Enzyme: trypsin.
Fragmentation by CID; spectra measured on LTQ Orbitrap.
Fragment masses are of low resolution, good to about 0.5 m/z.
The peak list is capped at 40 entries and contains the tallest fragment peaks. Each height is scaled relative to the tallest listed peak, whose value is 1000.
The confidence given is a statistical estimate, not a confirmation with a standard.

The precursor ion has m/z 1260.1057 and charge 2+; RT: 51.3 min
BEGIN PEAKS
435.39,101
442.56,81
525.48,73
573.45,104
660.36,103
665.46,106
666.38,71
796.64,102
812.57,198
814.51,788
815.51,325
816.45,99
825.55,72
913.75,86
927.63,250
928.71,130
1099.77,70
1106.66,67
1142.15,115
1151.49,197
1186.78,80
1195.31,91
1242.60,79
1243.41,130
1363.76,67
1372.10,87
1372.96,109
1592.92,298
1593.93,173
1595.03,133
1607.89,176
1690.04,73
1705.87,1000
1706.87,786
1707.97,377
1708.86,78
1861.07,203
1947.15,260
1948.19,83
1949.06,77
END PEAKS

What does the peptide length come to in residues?
Residue count: 24.

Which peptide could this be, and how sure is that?
SRPTQELTWGSEGYLPGSPGEASL - 0.99

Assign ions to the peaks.
1705.87 → b15
814.51 → y9
1706.87 → b15 iso1
1707.97 → y17
815.51 → y9 iso1
1592.92 → b14
1947.15 → b18
927.63 → y10
812.57 → b7
1151.49 → b22++
1593.93 → b14 iso1
928.71 → y10 iso1
1142.15 → b22-H2O++
1372.96 → b12
573.45 → y6
660.36 → y7
913.75 → b8
1948.19 → b18 iso1
442.56 → b4
1708.86 → y17 iso1
1690.04 → y17-H2O
1099.77 → b9
1363.76 → y14
1106.66 → b21-H2O++

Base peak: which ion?
m/z 1705.87 = b15; the first 15 residues (SRPTQELTWGSEGYL), charge 1+.

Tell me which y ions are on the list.
y6, y7, y9, y10, y14 and y17.